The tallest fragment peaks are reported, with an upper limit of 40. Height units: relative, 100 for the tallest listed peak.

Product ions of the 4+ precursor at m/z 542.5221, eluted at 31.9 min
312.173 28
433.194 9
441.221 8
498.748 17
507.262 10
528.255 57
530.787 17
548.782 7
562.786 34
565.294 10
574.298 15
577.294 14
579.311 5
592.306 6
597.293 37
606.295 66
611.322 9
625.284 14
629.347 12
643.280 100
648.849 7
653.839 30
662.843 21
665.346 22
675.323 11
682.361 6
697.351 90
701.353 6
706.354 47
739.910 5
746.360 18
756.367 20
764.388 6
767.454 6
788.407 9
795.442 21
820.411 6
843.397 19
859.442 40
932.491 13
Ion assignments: y2 312.173, y3 441.221, y4 528.255, y5 643.280, y6 756.367, y7 843.397, b3 433.194, b5 675.323, b6 746.360, b7 859.442, b8²⁺ 498.748, b9²⁺ 562.786, b10²⁺ 606.295, b11²⁺ 662.843, b12²⁺ 706.354, b14²⁺ 820.411, y10-H2O²⁺ 577.294, b7-CH4SO 795.442, b10-H2O²⁺ 597.293, b11-H2O²⁺ 653.839, b12-H2O²⁺ 697.351
Call: RM[+15.9949]ELEALHQSLSIDSEHR (very strong, 99%)
Modified residues: oxidation on M2; Precursor error: +4.9 ppm; Matched intensity: 79%; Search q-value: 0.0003; Precursor neutral mass: 2166.059 Da; Order not fixed by the main ion series: R1-E3, L4-E5, H17-R18

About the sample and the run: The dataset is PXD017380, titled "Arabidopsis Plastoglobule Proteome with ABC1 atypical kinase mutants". Species: Arabidopsis thaliana. Recorded for this sample: strain: Col-0; time: 2.5 weeks growth; medium: soil, 16 hour photoperiod. The digestion used trypsin. For these measurements the instrument was Q Exactive.